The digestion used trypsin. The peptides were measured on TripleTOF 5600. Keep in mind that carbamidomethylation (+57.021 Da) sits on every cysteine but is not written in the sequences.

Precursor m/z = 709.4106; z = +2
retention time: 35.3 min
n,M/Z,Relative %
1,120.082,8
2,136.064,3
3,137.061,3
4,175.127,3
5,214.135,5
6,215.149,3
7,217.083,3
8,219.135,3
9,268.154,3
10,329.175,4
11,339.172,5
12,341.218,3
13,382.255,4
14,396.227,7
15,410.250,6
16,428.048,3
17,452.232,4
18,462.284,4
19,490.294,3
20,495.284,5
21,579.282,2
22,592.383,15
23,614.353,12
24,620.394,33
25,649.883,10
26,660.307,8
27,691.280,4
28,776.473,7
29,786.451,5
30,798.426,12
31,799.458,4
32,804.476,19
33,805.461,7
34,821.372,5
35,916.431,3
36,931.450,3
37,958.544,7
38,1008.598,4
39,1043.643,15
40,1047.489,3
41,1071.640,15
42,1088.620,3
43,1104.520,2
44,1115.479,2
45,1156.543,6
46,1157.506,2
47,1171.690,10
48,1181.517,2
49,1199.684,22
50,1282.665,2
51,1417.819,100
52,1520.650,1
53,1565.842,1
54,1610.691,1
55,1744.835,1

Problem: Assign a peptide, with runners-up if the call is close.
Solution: GRPVPIPSPGIQVT - confident

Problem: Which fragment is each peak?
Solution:
m/z 219.14: y2
m/z 341.22: internal-IQV
m/z 382.26: a4
m/z 396.23: internal-PGIQ
m/z 410.25: b4
m/z 614.35: y6
m/z 620.39: b6
m/z 649.88: b13++
m/z 786.45: b8-H2O
m/z 798.43: y8
m/z 804.48: b8
m/z 958.54: b10
m/z 1043.64: a11
m/z 1071.64: b11
m/z 1171.69: a12
m/z 1199.68: b12
m/z 1417.82: precursor

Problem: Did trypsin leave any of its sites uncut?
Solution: Missed sites: 0.

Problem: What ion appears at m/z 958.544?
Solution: m/z: 958.544 | Ion: b10 | Description: the first 10 residues (GRPVPIPSPG), charge 1+

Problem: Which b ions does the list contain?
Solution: b4, b6, b8, b10, b11, b12 and b13.